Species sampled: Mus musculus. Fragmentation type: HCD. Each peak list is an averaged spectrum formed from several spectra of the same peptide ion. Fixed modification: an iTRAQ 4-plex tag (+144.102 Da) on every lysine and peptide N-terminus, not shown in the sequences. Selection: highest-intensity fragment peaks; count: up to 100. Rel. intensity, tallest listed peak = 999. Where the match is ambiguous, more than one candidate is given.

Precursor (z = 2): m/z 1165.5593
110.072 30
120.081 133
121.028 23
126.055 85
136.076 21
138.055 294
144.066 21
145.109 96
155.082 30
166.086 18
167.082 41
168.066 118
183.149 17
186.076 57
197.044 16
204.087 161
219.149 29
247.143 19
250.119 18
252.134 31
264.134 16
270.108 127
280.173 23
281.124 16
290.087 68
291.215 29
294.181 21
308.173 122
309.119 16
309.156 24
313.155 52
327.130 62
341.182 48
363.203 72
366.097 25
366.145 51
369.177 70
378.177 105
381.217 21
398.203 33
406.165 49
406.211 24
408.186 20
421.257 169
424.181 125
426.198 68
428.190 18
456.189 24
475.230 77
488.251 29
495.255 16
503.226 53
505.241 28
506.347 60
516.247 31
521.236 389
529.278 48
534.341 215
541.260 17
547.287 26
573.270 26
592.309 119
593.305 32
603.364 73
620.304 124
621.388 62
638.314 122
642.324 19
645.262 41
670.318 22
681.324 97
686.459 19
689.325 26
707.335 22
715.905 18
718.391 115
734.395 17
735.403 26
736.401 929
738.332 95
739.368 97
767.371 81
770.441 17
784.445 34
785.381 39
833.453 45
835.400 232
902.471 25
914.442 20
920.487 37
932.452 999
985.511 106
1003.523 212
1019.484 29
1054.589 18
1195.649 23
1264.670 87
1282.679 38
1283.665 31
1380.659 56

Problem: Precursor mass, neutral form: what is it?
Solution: The expression (m/z − 1.00728) × 2 evaluates to 2329.104 Da.

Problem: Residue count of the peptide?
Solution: 20 amino acid residues.

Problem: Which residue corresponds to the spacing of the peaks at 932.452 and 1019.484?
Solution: The observed gap, 87.032, agrees with the residue mass of serine (S), 87.032.

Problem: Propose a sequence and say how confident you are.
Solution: YLLSDPST(ph)PLSPPGPGDVFF
Conf.: 90%

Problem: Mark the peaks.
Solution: 166.086 (y1), 313.155 (y2), 681.324 (y6), 835.400 (y8), 932.452 (y9), 1019.484 (y10), 308.173 (b1), 421.257 (b2), 534.341 (b3), 736.401 (b5), 833.453 (b6), 920.487 (b7), 914.442 (y9-18), 603.364 (b4-18), 718.391 (b5-18), 902.471 (b7-18), 1003.523 (b8-98), 1380.659 (b11-18), 506.347 (a3), 155.082 (int(PG)), 219.149 (int(VF-28)), 247.143 (int(VF)), 252.134 (int(PPG)), 270.108 (int(PGD)), 309.156 (int(PGPG)), 327.130 (int(GPGD)), 369.177 (int(PGDV)), 406.211 (int(PPGPG)), 424.181 (int(PGPGD)), 516.247 (int(PGDVF)), 521.236 (int(PPGPGD)), 120.081 (immonium F), 136.076 (immonium Y), 145.109 (intact tag)

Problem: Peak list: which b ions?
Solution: b1, b2, b3, b5, b6 and b7.

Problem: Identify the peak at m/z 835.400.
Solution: The ion observed at m/z 835.400 is y8. It represents the last 8 residues (PGPGDVFF), charge 1+.

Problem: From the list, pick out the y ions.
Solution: y1, y2, y6, y8, y9 and y10.

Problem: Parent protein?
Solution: V-type immunoglobulin domain-containing suppressor of T-cell activation (Vsir, Q9D659), residues 274 to 293.